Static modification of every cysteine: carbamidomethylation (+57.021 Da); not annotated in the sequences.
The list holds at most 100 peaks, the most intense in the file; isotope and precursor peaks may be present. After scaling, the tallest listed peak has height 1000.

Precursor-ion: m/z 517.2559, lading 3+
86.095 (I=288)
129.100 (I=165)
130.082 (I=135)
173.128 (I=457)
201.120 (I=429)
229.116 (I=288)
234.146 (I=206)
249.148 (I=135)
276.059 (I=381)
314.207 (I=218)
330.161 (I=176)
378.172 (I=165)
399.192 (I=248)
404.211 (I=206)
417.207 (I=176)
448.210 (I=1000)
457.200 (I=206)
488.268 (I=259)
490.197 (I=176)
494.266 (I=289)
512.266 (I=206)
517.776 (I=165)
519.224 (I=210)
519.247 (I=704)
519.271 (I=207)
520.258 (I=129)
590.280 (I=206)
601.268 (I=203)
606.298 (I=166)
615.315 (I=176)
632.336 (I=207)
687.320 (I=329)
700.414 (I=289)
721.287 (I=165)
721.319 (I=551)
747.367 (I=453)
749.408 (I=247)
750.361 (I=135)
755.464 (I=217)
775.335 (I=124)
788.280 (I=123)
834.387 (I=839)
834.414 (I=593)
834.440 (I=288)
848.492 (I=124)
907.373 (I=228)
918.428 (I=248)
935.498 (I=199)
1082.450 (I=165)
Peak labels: y4+ at 448.210, y5+ +A at 519.247, y6+ +L at 632.336, y7+ +D at 747.367, y8+ +C at 907.373, b2+ +IS at 201.120, b3+ +E at 330.161, b8+ at 918.428, y6-NH3+ at 615.315, b5-H2O+ at 512.266, a2+ at 173.128, int. LSL at 314.207, L/I immonium at 86.095
Candidates:
1) ISELSLCDLAGSER (highly likely)
Theoretical neutral mass: 1548.7454 Da | Precursor error: +0.3 ppm | Explained intensity: 35% | From protein: Kinesin-like protein KIF20A (KIF20A, O95235) | Organism: Homo sapiens | Observed mass: 1548.746 Da

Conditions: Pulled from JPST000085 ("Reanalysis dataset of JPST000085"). The sample is from Homo sapiens. iPSC (585A1) protein digest analysed without prefractionation on a 2-m monolithic silica C18 capillary column, TripleTOF 5600; searched with ProteinPilot, X!Tandem and Comet against UniProt/Swiss-Prot human, 1% FDR. The digestion used trypsin. Run on TripleTOF 5600.